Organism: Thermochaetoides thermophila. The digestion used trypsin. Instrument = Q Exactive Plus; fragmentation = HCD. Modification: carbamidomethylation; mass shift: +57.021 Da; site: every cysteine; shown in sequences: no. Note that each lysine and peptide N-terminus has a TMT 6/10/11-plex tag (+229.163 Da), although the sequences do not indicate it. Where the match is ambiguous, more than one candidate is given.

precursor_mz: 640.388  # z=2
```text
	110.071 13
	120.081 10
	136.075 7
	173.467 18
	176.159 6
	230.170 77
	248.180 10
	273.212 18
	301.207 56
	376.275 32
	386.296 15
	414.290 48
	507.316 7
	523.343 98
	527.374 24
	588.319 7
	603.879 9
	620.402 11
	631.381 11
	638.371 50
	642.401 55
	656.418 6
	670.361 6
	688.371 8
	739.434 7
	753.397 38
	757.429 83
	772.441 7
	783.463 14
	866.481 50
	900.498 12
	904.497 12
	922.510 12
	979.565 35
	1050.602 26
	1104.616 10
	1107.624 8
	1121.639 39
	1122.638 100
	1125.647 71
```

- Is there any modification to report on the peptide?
  None to report.

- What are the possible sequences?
  AILDDFK (99%)

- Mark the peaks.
  523.343 is y2; 757.429 is b5; 230.170 is cleaved tag; 301.207 is b1; 642.401 is b4; 638.371 is y3; 866.481 is y5; 414.290 is b2; 753.397 is y4; 979.565 is y6; 376.275 is y1; 527.374 is b3; 273.212 is a1; 386.296 is a2; 904.497 is b6; 631.381 is precursor-H2O 2+; 120.081 is Imm-F

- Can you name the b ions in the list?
  b1, b2, b3, b4, b5 and b6.

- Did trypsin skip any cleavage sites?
  No missed cleavages.

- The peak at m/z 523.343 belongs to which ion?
  Peak m/z 523.343 -> y2: the last 2 residues (FK), charge 1+.